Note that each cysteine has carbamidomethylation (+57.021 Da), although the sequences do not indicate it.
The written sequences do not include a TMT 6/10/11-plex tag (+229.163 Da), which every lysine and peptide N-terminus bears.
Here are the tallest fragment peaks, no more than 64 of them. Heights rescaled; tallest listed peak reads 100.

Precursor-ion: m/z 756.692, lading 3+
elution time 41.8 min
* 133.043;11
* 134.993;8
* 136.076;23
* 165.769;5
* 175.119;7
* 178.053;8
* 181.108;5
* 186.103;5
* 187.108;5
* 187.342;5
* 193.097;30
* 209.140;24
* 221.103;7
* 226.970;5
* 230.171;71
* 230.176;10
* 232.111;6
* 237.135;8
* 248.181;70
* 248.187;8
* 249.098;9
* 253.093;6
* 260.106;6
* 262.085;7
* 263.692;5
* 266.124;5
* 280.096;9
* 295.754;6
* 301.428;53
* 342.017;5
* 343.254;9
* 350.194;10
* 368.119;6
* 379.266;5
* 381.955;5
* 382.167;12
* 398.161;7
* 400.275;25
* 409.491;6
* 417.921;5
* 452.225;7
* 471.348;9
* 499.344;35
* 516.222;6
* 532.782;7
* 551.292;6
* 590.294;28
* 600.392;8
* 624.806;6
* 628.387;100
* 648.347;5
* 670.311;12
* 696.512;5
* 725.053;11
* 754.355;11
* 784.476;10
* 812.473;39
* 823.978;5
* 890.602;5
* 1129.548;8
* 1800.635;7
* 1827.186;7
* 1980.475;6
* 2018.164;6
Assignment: LGVEPSHDDCVSVQHVCT (99%)
Theoretical neutral mass: 2267.0514 Da
Backbone bonds with an ion: 10 of 17
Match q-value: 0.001
Organism: Mus musculus
Neutral mass: 2267.054 Da
Cleavage: one end was not made by the enzyme
Annotation: 628.387 [b4]; 230.171 [cleaved tag]; 812.473 [b6]; 499.344 [b3]; 590.294 [b9++]; 400.275 [b2]; 670.311 [b10++]; 133.043 [imm(C(cam))]; 754.355 [b12-H2O++]; 784.476 [a6]; 471.348 [a3]; 280.096 [y2]; 343.254 [b1]; 600.392 [a4]; 452.225 [SVQH internal]; 532.782 [b8++]; 262.085 [y2-H2O]; 516.222 [y4]; 368.119 [HDD internal]

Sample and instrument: The sample was sourced from Mus musculus. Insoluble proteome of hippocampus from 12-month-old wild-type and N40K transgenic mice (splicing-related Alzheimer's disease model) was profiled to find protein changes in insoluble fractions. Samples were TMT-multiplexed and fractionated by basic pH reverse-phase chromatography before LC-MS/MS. Sample details: run type: fraction series; material: hippocampus; time: 12 months of age; extract: RIPA-insoluble fraction (8 M urea, 2% SDS); tmt mix: wild type and N40K transgenic; fraction: 30. Digested with trypsin. Peptides were fragmented with HCD and the spectra were recorded on Q Exactive HF.